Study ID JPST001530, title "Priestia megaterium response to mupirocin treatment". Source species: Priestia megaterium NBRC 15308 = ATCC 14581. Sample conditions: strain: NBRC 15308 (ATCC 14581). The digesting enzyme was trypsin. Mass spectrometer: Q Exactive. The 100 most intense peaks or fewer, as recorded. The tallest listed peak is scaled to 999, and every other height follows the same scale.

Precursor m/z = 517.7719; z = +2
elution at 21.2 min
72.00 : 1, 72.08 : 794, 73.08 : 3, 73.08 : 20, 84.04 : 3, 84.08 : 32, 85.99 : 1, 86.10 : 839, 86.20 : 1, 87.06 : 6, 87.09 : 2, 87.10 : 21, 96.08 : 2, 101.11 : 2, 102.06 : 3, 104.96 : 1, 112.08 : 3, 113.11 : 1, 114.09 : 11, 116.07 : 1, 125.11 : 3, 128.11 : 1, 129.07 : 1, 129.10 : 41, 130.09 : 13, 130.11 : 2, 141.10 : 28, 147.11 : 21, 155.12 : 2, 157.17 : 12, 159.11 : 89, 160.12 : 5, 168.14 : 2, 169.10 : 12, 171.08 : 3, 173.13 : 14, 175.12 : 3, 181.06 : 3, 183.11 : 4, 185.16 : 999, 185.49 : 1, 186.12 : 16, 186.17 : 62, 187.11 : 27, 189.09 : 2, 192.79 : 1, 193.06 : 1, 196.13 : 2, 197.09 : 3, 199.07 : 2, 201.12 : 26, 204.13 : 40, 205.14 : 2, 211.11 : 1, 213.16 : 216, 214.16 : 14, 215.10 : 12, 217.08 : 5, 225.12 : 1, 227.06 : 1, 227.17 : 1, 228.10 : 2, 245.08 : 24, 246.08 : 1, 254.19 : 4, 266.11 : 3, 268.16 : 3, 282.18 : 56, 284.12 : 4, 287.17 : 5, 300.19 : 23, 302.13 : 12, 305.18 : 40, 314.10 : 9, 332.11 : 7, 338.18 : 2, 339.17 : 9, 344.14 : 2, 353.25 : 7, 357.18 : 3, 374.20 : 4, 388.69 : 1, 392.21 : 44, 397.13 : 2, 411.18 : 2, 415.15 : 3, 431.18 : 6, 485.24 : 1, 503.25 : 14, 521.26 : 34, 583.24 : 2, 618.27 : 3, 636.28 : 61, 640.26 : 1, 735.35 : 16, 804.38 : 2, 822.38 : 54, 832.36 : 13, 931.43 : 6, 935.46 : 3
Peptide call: VLSVDESTGK (99%)
Elemental formula: C43H75N11O18
Mass error: +0.1 ppm
Explained intensity: 93%
Backbone bonds with an ion: 9 of 9
Protein match: General stress protein 13 (yugI, A0A0B6ANP4)
Neutral mass: 1033.529 Da
Interpreted peaks: 147.11 (y1) | 204.13 (y2) | 305.18 (y3) | 392.21 (y4) | 521.26 (y5) | 636.28 (y6) | 735.35 (y7) | 822.38 (y8) | 935.46 (y9) | 213.16 (b2) | 300.19 (b3) | 129.10 (y1-H2O) | 130.09 (y1-NH3) | 186.12 (y2-H2O) | 187.11 (y2-NH3) | 287.17 (y3-H2O) | 374.20 (y4-H2O) | 503.25 (y5-H2O) | 618.27 (y6-H2O) | 804.38 (y8-H2O) | 282.18 (b3-H2O) | 185.16 (a2) | 171.08 (int. ST-H2O) | 173.13 (int. LS-CO) | 183.11 (int. LS-H2O) | 189.09 (int. ST) | 199.07 (int. ES-H2O) | 201.12 (int. LS) | 215.10 (int. VD) | 217.08 (int. ES) | 227.06 (int. DE-H2O) | 245.08 (int. DE) | 284.12 (int. SVD-H2O) | 302.13 (int. SVD) | 314.10 (int. DES-H2O) | 332.11 (int. DES) | 344.14 (int. VDE) | 431.18 (int. SVDE) | 72.08 (Imm-V) | 84.04 (Imm-E-H2O) | 84.08 (Imm-K-NH3) | 86.10 (Imm-L/I) | 101.11 (Imm-K) | 102.06 (Imm-E) | 73.08 (Imm-V 13C) | 130.11 (y1-H2O 13C) | 186.17 (a2 13C) | 205.14 (y2 13C) | 214.16 (b2 13C) | 246.08 (int. DE 13C)